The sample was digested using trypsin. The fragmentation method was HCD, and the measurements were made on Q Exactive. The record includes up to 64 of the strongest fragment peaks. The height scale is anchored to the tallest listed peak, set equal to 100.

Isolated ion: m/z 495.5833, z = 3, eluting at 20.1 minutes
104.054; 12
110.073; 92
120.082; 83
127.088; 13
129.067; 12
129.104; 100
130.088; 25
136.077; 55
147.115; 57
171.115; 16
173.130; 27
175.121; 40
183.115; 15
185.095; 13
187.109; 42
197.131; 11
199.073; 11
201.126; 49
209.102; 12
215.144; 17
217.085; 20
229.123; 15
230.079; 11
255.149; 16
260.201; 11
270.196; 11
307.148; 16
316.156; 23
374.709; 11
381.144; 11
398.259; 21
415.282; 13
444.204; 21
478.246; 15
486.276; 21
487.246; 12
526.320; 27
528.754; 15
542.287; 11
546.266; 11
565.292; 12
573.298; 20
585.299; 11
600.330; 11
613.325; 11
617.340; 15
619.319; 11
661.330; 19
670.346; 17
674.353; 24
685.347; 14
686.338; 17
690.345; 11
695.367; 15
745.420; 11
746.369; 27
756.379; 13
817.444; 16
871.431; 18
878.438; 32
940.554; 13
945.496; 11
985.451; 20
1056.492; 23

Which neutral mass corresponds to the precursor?
Mass (neutral) 1483.728 Da, computed as (m/z − 1.00728) × 3.

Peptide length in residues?
The peptide has 13 residues.

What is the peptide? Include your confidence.
ISDIANDALQHC[Carbamidomethyl]K (0.99)

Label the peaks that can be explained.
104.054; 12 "unknown"
110.073; 92 "immonium H"
120.082; 83 "unknown"
127.088; 13 "unknown"
129.067; 12 "unknown"
129.104; 100 "y1-H2O"
130.088; 25 "y1-NH3"
136.077; 55 "unknown"
147.115; 57 "y1"
171.115; 16 "unknown"
173.130; 27 "a2"
175.121; 40 "unknown"
183.115; 15 "b2-H2O"
185.095; 13 "unknown"
187.109; 42 "unknown"
197.131; 11 "unknown"
199.073; 11 "unknown"
201.126; 49 "b2"
209.102; 12 "unknown"
215.144; 17 "unknown"
217.085; 20 "unknown"
229.123; 15 "unknown"
230.079; 11 "unknown"
255.149; 16 "unknown"
260.201; 11 "unknown"
270.196; 11 "unknown"
307.148; 16 "y2"
316.156; 23 "b3"
374.709; 11 "unknown"
381.144; 11 "unknown"
398.259; 21 "unknown"
415.282; 13 "unknown"
444.204; 21 "y3"
478.246; 15 "unknown"
486.276; 21 "unknown"
487.246; 12 "unknown"
526.320; 27 "unknown"
528.754; 15 "y9 2+"
542.287; 11 "unknown"
546.266; 11 "unknown"
565.292; 12 "unknown"
573.298; 20 "unknown"
585.299; 11 "y10 2+"
600.330; 11 "unknown"
613.325; 11 "unknown"
617.340; 15 "unknown"
619.319; 11 "unknown"
661.330; 19 "unknown"
670.346; 17 "unknown"
674.353; 24 "unknown"
685.347; 14 "y5"
686.338; 17 "y12 2+"
690.345; 11 "unknown"
695.367; 15 "unknown"
745.420; 11 "unknown"
746.369; 27 "unknown"
756.379; 13 "y6"
817.444; 16 "unknown"
871.431; 18 "y7"
878.438; 32 "unknown"
940.554; 13 "unknown"
945.496; 11 "unknown"
985.451; 20 "y8"
1056.492; 23 "y9"

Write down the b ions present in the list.
b2 and b3.

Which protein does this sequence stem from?
Transcription initiation factor TFIID subunit 10 (TAF10, Q12962), residues 163 to 175.

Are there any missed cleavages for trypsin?
No missed cleavages.

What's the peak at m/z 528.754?
m/z 528.754, ion y9 2+, the last 9 residues (ANDALQHCK), charge 2+.